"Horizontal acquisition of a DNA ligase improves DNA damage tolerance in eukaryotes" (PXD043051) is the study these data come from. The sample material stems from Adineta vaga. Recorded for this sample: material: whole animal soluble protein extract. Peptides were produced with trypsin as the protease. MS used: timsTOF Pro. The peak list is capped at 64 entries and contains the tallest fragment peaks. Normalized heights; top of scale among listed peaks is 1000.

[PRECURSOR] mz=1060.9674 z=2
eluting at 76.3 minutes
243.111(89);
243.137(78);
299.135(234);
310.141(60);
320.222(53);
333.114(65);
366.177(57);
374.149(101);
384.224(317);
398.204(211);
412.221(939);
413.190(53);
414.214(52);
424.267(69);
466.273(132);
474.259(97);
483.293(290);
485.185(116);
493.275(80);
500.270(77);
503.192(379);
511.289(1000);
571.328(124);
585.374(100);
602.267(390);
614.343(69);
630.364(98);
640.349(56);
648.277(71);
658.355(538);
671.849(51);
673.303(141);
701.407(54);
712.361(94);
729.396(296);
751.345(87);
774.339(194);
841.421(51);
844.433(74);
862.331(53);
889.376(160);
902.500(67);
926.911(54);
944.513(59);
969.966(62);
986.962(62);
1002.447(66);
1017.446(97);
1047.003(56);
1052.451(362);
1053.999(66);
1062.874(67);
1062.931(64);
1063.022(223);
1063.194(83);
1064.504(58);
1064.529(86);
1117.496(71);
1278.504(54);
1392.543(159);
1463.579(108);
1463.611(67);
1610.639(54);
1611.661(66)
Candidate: SPNIVFADC(cam)DLDTAVEMSH
P(correct): 99%
PTMs: carbamidomethylation on C9 | Formula: C89H137N23O33S2 | Monoisotopic mass: 2119.9191 Da | Bonds covered: 16 of 18 | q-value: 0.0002 | Neutral mass: 2119.920 Da
Labelled peaks: 243.11 -> y2, 374.15 -> y3, 503.19 -> y4, 602.27 -> y5, 673.30 -> y6, 774.34 -> y7, 889.38 -> y8, 1002.45 -> y9, 1117.50 -> y10, 1392.54 -> y12, 1463.58 -> y13, 1610.64 -> y14, 1017.45 -> y18 2+, 299.14 -> b3, 412.22 -> b4, 511.29 -> b5, 658.36 -> b6, 729.40 -> b7, 844.43 -> b8, 485.19 -> y4-H2O, 493.28 -> b5-H2O, 640.35 -> b6-H2O, 712.36 -> b7-NH3, 384.22 -> a4, 483.29 -> a5, 630.36 -> a6, 1052.45 -> precursor-NH3 2+, 571.33 -> int. PNIVF